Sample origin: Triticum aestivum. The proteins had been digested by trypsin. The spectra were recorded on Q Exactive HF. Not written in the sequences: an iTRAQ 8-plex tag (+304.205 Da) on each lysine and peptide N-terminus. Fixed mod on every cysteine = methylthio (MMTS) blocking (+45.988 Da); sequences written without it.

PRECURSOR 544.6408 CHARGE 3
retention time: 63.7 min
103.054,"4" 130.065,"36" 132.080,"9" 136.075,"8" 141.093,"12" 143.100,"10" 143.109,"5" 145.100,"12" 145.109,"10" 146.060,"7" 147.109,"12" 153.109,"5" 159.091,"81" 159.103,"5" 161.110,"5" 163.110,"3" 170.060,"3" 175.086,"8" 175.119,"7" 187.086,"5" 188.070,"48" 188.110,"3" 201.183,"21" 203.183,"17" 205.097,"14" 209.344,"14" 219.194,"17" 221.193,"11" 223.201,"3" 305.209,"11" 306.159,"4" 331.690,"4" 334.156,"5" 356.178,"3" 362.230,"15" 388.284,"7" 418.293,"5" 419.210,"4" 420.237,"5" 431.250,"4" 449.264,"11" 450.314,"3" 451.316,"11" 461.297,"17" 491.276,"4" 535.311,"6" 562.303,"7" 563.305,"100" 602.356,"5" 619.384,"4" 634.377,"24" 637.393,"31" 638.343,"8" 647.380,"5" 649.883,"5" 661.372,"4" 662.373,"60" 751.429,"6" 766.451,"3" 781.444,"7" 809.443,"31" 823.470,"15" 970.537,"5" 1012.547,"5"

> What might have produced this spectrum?
GSNVFWKW (prob. 99%)

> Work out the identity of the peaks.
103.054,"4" [?] 130.065,"36" [?] 132.080,"9" [?] 136.075,"8" [?] 141.093,"12" [?] 143.100,"10" [?] 143.109,"5" [?] 145.100,"12" [?] 145.109,"10" [?] 146.060,"7" [?] 147.109,"12" [?] 153.109,"5" [?] 159.091,"81" [immonium W] 159.103,"5" [?] 161.110,"5" [?] 163.110,"3" [?] 170.060,"3" [?] 175.086,"8" [?] 175.119,"7" [?] 187.086,"5" [y(1)-H2O] 188.070,"48" [?] 188.110,"3" [?] 201.183,"21" [?] 203.183,"17" [?] 205.097,"14" [y(1)] 209.344,"14" [?] 219.194,"17" [?] 221.193,"11" [?] 223.201,"3" [?] 305.209,"11" [tag ion] 306.159,"4" [int FW-CO] 331.690,"4" [?] 334.156,"5" [int FW] 356.178,"3" [?] 362.230,"15" [b(1)] 388.284,"7" [?] 418.293,"5" [?] 419.210,"4" [?] 420.237,"5" [?] 431.250,"4" [b(2)-H2O] 449.264,"11" [b(2)] 450.314,"3" [?] 451.316,"11" [?] 461.297,"17" [?] 491.276,"4" [?] 535.311,"6" [y(5)++] 562.303,"7" [?] 563.305,"100" [b(3)] 602.356,"5" [?] 619.384,"4" [y(2)-H2O] 634.377,"24" [a(4)] 637.393,"31" [y(2)] 638.343,"8" [?] 647.380,"5" [?] 649.883,"5" [?] 661.372,"4" [?] 662.373,"60" [b(4)] 751.429,"6" [?] 766.451,"3" [int FWK] 781.444,"7" [a(5)] 809.443,"31" [b(5)] 823.470,"15" [y(3)] 970.537,"5" [y(4)] 1012.547,"5" [?]

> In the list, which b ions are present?
b1, b2, b3, b4 and b5.

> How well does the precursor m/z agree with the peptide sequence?
The calculated m/z equals 544.6433; accordingly, the error equals -4.6 ppm.

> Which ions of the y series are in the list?
y1, y2, y3, y4 and y5.